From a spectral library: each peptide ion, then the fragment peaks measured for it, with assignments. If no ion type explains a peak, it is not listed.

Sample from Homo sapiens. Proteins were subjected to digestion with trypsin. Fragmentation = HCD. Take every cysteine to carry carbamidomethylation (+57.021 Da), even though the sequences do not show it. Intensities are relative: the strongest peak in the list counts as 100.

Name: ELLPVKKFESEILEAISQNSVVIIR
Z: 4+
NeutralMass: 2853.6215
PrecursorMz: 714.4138
mz: [197.1285,202.0822,215.1391,216.0979,225.1234,243.1339,271.1763,288.2030,314.1710,330.1408,338.2074,356.2180,401.2873,455.7778,499.7866,500.3557,586.3403,599.4240,643.0322,650.8615,686.4561,698.3985,707.4037,729.4309,752.7433,763.9465,782.4903,783.4749,800.4995,819.4626,828.4680,854.9811,863.9858,911.5322,920.5282,928.5596,955.0403,964.0464,997.5811,998.5660,1015.5909,1120.1073,1171.6740,1300.7174,1413.8000]
int: [5,4,27,19,7,64,4,14,6,7,6,20,34,7,6,100,9,61,4,14,62,6,12,4,5,8,8,18,90,6,25,12,51,19,11,22,5,5,7,27,38,6,12,13,5]
ion: ["int PV","int NS","a2","int SQ","b2-H2O","b2","y2-NH3","y2","int LEA","int SQN","b3-H2O","b3","y3","y8-H2O++","y9-NH3++","y4","b10++","y5","b17+++","b11++","y6","b12-H2O++","b12++","int PVKKFE","b20+++","b13++","y7-H2O","y7-NH3","y7","b14-H2O++","b14++","b15-H2O++","b15++","y8-NH3","b16++","y8","b17-H2O++","b17++","y9-H2O","y9-NH3","y9","b20-NH3++","b10","b11","b12"]
How sure: very strong

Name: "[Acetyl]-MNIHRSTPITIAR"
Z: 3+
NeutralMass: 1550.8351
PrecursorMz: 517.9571
mz: [110.0724,146.0646,174.0597,175.1203,183.1506,211.1461,229.1324,246.1579,288.1033,335.7186,347.6780,359.2434,373.1918,382.1859,391.1955,432.7146,441.7198,460.2913,481.2398,507.8105,511.9518,512.2834,512.6166,546.7875,567.3330,567.8293,573.3760,576.3403,632.8831,670.4294,680.9013,681.3914,689.9045,771.4789,854.4350,858.5084,865.4130,882.4325]
int: [9,39,32,17,15,7,6,6,36,24,7,11,6,5,11,22,18,66,4,26,4,8,8,4,5,10,23,100,38,78,5,16,97,6,11,12,4,15]
ion: ["H immonium","a1","b1","y1","int PI-CO","int PI","y2-NH3","y2","b2","y6++","b5++","y3","a3","b6-H2O++","b6++","b7-H2O++","b7++","y4","b8-H2O++","y9++","precursor-H2O+++","precursor-NH3+++","precursor-NH3+++ iso1","b9++","y10-H2O++","y10-NH3++","y5","y10++","y11++","y6","y12-H2O++","y12-NH3++","y12++","y7","a7","y8","b7-NH3","b7"]
How sure: very strong

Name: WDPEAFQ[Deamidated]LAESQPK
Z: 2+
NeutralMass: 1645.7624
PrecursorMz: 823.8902
mz: [120.0807,129.1019,147.1125,159.0920,226.1544,244.1656,459.2537,588.3018,659.3333,664.3321,772.4238,901.4625,1048.5256,1119.5737]
int: [54,30,24,30,25,100,24,21,57,14,29,20,43,29]
ion: ["F immonium","y1-H2O","y1","W immonium","y2-H2O","y2","y4","y5","y6","y12-H2O++","y7","y8","y9","y10"]
How sure: very strong

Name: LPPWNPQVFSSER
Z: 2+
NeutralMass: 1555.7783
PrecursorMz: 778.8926
mz: [120.0809,159.0916,175.1188,183.1493,184.1067,211.1434,212.1013,256.1437,284.1393,381.1910,398.1808,580.3251,608.3238,625.2986,673.8304,713.3582,722.3534,949.4735,1063.5193,1249.6002,1346.6492]
int: [5,4,11,20,2,14,2,3,4,3,4,3,3,4,10,3,100,39,20,4,55]
ion: ["F immonium","W immonium","y1","a2","int NP-CO","b2","int NP","int PW-CO","int PW","int PPW","int PWN","a5","b5","y5","y11++","y12-H2O++","y12++","y8","y9","y10","y11"]
How sure: very strong

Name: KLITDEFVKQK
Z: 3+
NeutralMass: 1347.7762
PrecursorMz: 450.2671
mz: [101.0715,101.1079,102.0555,120.0811,129.1025,130.0865,147.1129,187.1443,199.1806,215.1392,217.0820,224.1758,225.1599,227.1755,228.1705,242.1864,245.0769,251.6711,257.1609,258.1450,275.1714,325.2055,337.2598,338.2440,346.1245,355.2706,356.2297,380.7216,385.2560,386.2397,389.7270,392.1454,403.2667,438.3084,444.5912,447.2411,459.2093,485.3109,488.7593,493.1938,497.7644,502.3353,503.2983,545.3006,554.3071,571.3458,601.8429,610.8484,649.4036,683.3609,700.3882,760.4358,778.4470,847.4573,893.4739,994.5219]
int: [3,5,16,57,100,10,12,9,31,6,8,5,8,10,6,5,4,5,13,14,16,10,3,3,6,7,5,14,5,4,6,4,28,3,16,4,4,3,3,5,22,26,3,3,23,14,3,13,16,6,13,3,8,5,15,30]
ion: ["Q immonium","a1","E immonium","F immonium","y1-H2O","y1-NH3","y1","int IT-CO","int LI-CO","int IT","int TD","b2-H2O","b2-NH3","int LI","int VK","b2","int DE","y4++","y2-H2O","y2-NH3","y2","y5++","b3-H2O","b3-NH3","int TDE","b3","int VKQ","y6-H2O++","y3-H2O","y3-NH3","y6++","int DEF","y3","b4-H2O","precursor-NH3+++","y7++","int ITDE","y4-NH3","y8-H2O++","int TDEF","y8++","y4","int FVKQ","y9-H2O++","y9++","b5","b10++","y10++","y5","b6-NH3","b6","y6-H2O","y6","b7","y7","y8"]
How sure: very strong